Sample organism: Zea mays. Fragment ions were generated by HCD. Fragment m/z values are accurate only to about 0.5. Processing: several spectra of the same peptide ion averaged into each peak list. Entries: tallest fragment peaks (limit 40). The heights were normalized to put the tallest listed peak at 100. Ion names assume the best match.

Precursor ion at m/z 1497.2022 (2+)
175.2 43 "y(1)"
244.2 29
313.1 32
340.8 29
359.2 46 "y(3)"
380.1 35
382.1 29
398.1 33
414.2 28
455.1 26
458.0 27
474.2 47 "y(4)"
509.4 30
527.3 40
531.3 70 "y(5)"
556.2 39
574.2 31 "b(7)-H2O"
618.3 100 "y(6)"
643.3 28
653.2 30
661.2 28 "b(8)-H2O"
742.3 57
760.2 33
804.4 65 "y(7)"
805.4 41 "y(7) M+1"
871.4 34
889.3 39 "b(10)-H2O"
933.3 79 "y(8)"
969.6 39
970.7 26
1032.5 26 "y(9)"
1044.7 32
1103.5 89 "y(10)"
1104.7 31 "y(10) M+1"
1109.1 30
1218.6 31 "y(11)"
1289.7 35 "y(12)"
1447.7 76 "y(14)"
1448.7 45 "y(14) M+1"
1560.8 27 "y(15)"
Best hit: ATSSSSASVEPATQELGTADAVEWSGDAIR - 0.90
Modified residues: none; Chemical formula: C124H197N35O51; Share of listed intensity explained: 58%; Cleavages seen: 13 of 29